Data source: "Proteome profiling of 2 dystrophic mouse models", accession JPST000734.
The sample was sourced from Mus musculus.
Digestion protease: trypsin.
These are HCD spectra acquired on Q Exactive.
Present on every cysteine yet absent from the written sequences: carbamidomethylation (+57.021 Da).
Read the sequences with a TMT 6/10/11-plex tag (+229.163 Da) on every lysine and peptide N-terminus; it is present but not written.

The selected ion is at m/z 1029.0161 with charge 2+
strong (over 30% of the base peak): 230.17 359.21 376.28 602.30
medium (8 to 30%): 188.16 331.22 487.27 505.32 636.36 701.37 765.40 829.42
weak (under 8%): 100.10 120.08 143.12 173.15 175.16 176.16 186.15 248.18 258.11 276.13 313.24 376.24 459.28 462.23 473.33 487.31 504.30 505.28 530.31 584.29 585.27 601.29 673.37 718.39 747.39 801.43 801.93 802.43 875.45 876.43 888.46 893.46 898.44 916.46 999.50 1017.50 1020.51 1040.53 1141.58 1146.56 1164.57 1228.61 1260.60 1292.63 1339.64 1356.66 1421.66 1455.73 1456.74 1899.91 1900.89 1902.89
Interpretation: EQDVQSTFQEMEK
Match probability: 99%
Could also be: none in contention
Mods: only the fixed ones | Chemical formula: C82[13C]8H143N19[15N]2O31S | Monoisotopic mass: 2056.0189 Da | Intensity explained: 84% | From protein: 3-oxoacyl-[acyl-carrier-protein] reductase (Cbr4, Q91VT4) | Location: 60-72 | Observed mass: 2056.018 Da | Order not shown by the fragments: none
Ion assignments: {"120.08": "imm(F)", "230.17": "intact tag", "258.11": "internal QE", "276.13": "internal FQ", "331.22": "a1", "359.21": "b1", "376.28": "y1", "459.28": "a2", "487.27": "b2", "487.31": "y2-H2O", "505.32": "y2", "584.29": "b3-H2O", "585.27": "b3-NH3", "602.30": "b3", "636.36": "y3", "673.37": "a4", "701.37": "b4", "747.39": "y4-H2O", "765.40": "y4", "801.43": "a5", "829.42": "b5", "875.45": "y5-H2O", "876.43": "y5-NH3", "888.46": "a6", "893.46": "y5", "898.44": "b6-H2O", "916.46": "b6", "999.50": "b7-H2O", "1017.50": "b7", "1020.51": "p-NH3 2+", "1040.53": "y6", "1141.58": "y7", "1146.56": "b8-H2O", "1164.57": "b8", "1228.61": "y8", "1292.63": "b9", "1339.64": "y9-NH3", "1356.66": "y9", "1421.66": "b10", "1455.73": "y10", "1456.74": "y10 13C"}